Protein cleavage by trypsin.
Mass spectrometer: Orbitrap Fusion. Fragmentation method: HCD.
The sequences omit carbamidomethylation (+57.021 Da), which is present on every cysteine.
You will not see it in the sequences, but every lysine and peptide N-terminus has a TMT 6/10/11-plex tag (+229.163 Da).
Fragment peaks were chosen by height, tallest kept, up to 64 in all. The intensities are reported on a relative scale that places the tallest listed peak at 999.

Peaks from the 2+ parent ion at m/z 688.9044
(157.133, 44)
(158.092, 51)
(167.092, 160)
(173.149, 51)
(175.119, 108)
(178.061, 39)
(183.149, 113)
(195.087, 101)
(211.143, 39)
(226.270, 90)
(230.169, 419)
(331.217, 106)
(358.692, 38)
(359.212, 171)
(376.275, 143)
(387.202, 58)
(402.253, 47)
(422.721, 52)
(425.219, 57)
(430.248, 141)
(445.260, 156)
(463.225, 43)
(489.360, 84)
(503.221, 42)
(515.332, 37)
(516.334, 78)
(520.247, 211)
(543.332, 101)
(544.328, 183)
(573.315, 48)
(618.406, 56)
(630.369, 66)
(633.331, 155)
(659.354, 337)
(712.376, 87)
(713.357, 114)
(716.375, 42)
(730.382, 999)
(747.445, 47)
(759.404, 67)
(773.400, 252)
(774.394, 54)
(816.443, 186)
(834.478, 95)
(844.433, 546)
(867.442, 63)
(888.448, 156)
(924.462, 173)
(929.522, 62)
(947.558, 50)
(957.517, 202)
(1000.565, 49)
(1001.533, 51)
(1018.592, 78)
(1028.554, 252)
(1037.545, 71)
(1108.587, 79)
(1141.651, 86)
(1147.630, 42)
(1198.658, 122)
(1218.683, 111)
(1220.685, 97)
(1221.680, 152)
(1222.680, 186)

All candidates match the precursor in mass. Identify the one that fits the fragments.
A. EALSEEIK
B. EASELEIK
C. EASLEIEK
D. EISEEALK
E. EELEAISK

Pick A, EALSEEIK. How many b and y ions does each candidate match? 14 for A, 10 for B, 10 for C, 6 for D and 5 for E.

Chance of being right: 99%
Peaks accounted for: y1+ at 376.275; y2+ at 489.360; y3+ at 618.406; y4+ at 747.445; y5+ at 834.478; y6+ at 947.558; y7+ at 1018.592; b1+ at 359.212; b2+ at 430.248; b3+ at 543.332; b4+ at 630.369; b5+ at 759.404; b6+ at 888.448; b7+ at 1001.533; a1+ at 331.217; a2+ at 402.253; a3+ at 515.332; intact tag at 230.169